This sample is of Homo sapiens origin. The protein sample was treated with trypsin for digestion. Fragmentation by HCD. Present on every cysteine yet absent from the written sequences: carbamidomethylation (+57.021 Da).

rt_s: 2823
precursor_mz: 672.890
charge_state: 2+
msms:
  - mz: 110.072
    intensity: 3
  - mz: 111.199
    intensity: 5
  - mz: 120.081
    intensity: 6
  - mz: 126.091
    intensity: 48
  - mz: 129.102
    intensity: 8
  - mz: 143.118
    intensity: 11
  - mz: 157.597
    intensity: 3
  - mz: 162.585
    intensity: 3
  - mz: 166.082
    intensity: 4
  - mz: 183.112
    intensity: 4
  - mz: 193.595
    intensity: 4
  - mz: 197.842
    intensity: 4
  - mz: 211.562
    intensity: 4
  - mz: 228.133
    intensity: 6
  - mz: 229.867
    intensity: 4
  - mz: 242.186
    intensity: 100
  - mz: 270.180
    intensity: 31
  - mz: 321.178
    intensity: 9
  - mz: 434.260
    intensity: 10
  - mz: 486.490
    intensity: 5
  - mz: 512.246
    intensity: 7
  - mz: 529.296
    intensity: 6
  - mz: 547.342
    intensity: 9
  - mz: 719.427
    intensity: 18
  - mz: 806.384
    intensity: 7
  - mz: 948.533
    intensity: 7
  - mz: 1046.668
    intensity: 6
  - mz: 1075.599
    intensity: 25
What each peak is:
| m/z | ion |
|---|---|
| 321.18 | y3 |
| 434.26 | y4 |
| 547.34 | y5 |
| 719.43 | y7 |
| 1075.60 | y10 |
| 270.18 | b2 |
| 129.10 | y1-H2O |
| 529.30 | y10-H2O++ |
| 143.12 | a1 |
| 242.19 | a2 |
| 228.13 | int(VQ) |
Best candidate: [+42.0106]-KVQDLTALLSSK
Confidence in the match: 85%
Runners-up: K[+42.0106]VQDLTALLSSK 5%
PTMs: acetylation on the N-terminus | Calculated monoisotopic mass: 1343.7660 Da | Share of listed intensity explained: 65% | Cleavages seen: 5 of 11 | Measured neutral mass: 1343.765 Da | Residues the ladder does not order: K1-V2, Q3-L5, T6-A7, S10-K12